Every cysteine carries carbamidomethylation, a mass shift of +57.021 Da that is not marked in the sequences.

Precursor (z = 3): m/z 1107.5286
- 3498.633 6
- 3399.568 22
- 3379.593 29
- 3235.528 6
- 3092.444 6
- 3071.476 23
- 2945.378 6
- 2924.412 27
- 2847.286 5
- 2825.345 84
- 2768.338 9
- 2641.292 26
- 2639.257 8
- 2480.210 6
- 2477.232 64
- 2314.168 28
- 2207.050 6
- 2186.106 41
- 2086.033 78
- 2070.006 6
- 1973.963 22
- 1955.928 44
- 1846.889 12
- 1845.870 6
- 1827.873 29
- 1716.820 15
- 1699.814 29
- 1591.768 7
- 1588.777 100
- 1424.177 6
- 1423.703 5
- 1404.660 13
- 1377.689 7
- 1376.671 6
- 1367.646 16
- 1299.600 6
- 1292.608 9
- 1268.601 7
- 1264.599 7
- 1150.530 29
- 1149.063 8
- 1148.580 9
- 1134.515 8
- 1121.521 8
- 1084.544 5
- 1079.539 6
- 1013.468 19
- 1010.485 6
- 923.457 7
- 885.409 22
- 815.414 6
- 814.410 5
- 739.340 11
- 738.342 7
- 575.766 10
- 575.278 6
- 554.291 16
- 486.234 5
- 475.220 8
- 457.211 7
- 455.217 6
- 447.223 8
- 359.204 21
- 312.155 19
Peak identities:
- 359.204: y3 +PSR
- 575.278: y5 +SE
- 738.342: y6 +Y
- 885.409: y7 +F
- 1013.468: y8 +Q
- 1150.530: y9 +H
- 575.766: y9^2
- 1588.777: y13
- 1716.820: y14 +Q
- 2086.033: y17 +LQQ
- 1699.814: y14-NH3
- 1827.873: y15-NH3
- 1955.928: y16-NH3
- 1084.544: y18-NH3^2
- 1148.580: y19-NH3^2
- 2945.378: b24-NH3
Interpretation: SYFVGQYYQVLQQQPDLIHQFYSEPSR (90%)
PTMs: none
Chemical formula: C154H218N38O45
Calculated mass: 3319.5938 Da
Precursor mass error: -9.0 ppm
Matched intensity: 39%
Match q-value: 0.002

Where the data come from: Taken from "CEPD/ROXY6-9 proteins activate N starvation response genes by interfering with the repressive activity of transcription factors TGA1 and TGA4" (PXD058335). Organism: Arabidopsis thaliana. Recorded for this sample: strain: Col-0; material: root; treatment: biotin 150 µM, 1 h; extract: streptavidin pull-down of biotinylated proteins. Proteins were proteolysed with trypsin. Run on Q Exactive HF. Fragment peaks have been charge-reduced to 1+ wherever their charge could be determined.